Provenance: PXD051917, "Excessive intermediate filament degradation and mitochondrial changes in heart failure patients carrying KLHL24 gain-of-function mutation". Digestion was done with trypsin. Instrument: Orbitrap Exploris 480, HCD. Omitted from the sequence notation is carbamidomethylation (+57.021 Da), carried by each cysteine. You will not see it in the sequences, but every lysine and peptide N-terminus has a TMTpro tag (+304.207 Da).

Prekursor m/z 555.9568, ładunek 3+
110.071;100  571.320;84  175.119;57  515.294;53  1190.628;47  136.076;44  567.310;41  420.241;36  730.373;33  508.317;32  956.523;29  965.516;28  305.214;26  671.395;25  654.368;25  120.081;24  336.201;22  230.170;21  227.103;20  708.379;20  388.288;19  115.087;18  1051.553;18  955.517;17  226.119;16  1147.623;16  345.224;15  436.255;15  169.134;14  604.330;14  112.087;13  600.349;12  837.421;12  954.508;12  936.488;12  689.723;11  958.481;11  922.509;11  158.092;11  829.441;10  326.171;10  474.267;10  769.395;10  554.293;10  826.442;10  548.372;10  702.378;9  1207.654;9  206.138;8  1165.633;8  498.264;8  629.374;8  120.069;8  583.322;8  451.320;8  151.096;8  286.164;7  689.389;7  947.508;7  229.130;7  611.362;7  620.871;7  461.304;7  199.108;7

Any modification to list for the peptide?
Yes, the peptide has deamidation on N1.

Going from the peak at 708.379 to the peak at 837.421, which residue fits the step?
A residue mass of 129.043, that of glutamate (E), matches the observed gap of 129.042.

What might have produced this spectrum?
N[Deamidated]FYVEHPEVAR (99%)

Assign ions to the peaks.
immonium H: 110.071
y(5): 571.320
y(1): 175.119
immonium Y: 136.076
b(2): 567.310
b(1): 420.241
b(3): 730.373
tag ion: 305.214
immonium F: 120.081
int PE: 227.103
y(6): 708.379
y(3): 345.224
immonium R-NH3: 112.087
y(7): 837.421
y(8): 936.488
b(5): 958.481
y(1)-NH3: 158.092
b(4): 829.441
int PEV: 326.171
y(4): 474.267
y(5)-NH3: 554.293
a(3): 702.378
y(5)^2: 286.164
y(2)-NH3: 229.130
int PE-CO: 199.108

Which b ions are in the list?
b1, b2, b3, b4 and b5.